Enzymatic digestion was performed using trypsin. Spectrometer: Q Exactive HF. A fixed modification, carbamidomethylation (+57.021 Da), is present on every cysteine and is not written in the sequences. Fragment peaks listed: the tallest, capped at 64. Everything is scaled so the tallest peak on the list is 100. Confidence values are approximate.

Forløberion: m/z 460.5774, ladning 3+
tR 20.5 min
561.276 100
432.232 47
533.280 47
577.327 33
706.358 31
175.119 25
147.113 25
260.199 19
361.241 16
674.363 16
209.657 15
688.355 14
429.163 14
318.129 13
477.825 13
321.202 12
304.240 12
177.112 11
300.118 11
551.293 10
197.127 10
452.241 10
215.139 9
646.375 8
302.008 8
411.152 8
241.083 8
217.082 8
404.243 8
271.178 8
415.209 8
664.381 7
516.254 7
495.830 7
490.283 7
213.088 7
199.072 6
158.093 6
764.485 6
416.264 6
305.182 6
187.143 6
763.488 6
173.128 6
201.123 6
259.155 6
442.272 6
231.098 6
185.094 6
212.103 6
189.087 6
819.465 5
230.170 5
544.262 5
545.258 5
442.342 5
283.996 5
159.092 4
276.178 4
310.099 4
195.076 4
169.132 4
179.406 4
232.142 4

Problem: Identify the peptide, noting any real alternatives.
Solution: RFQELESETLK - 99%

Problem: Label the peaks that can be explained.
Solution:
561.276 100 b4
432.232 47 b3
533.280 47 a4
577.327 33 y5
706.358 31 y6
175.119 25 none
147.113 25 y1
260.199 19 y2
361.241 16 y3
674.363 16 b5
209.657 15 none
688.355 14 y6-H2O
429.163 14 none
318.129 13 internal-SET
477.825 13 none
321.202 12 none
304.240 12 none
177.112 11 none
300.118 11 internal-SET-H2O
551.293 10 none
197.127 10 internal-TL-H2O
452.241 10 none
215.139 9 internal-TL
646.375 8 none
302.008 8 none
411.152 8 none
241.083 8 none
217.082 8 internal-ES
404.243 8 a3
271.178 8 none
415.209 8 b3-NH3
664.381 7 none
516.254 7 none
495.830 7 none
490.283 7 y4
213.088 7 internal-ET-H2O
199.072 6 internal-ES-H2O
158.093 6 none
764.485 6 none
416.264 6 none
305.182 6 none
187.143 6 internal-TL-CO
763.488 6 none
173.128 6 none
201.123 6 none
259.155 6 none
442.272 6 none
231.098 6 internal-ET
185.094 6 none
212.103 6 none
189.087 6 internal-ES-CO
819.465 5 none
230.170 5 none
544.262 5 b4-NH3
545.258 5 none
442.342 5 none
283.996 5 none
159.092 4 none
276.178 4 a2
310.099 4 none
195.076 4 none
169.132 4 none
179.406 4 none
232.142 4 none